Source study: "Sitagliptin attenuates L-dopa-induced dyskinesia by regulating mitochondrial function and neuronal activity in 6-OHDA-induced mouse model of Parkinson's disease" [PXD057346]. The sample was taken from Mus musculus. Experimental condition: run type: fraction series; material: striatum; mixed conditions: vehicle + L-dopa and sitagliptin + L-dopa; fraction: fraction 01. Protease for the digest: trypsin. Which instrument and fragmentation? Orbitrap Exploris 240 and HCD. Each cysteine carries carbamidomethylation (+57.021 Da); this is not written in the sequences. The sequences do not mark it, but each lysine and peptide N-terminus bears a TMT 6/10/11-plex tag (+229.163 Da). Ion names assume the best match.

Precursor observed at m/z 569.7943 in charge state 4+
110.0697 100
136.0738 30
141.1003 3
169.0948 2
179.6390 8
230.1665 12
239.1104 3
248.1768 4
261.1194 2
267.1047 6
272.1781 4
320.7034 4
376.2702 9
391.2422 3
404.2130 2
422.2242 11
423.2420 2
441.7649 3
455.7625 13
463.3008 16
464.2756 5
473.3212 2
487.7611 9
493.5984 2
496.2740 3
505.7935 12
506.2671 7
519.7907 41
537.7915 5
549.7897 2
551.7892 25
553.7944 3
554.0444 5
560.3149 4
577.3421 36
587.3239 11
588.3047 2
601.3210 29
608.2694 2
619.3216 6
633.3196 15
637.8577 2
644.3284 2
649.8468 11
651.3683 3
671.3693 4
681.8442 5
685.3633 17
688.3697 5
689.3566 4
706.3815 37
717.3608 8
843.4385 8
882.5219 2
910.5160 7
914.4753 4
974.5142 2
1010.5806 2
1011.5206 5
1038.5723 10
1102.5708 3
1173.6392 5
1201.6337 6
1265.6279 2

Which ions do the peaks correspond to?
imm(H) 110.0697 | imm(Y) 136.0738 | int PA-CO 141.1003 | int PA 169.0948 | tag ion 230.1665 | int HE-CO 239.1104 | int YP 261.1194 | int HE 267.1047 | y1+ 376.2702 | y5++ 422.2242 | b5++ 423.2420 | y2+ 463.3008 | b6++ 487.7611 | y7++ 506.2671 | b7++ 551.7892 | p-CH4SO++++ 553.7944 | p-CH4SO++++ isotope 554.0444 | y3-NH3+ 560.3149 | y3+ 577.3421 | b8++ 633.3196 | b3-NH3+ 644.3284 | b9++ 681.8442 | y4-H2O+ 688.3697 | y4-NH3+ 689.3566 | y4+ 706.3815 | b10++ 717.3608 | y5+ 843.4385 | b6-CH4SO+ 910.5160 | y6+ 914.4753 | b6+ 974.5142 | y7+ 1011.5206 | b7-CH4SO+ 1038.5723 | b7+ 1102.5708 | b8-CH4SO+ 1201.6337 | b8+ 1265.6279

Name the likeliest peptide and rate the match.
RM(ox)QALEQYPAHENSK (secure)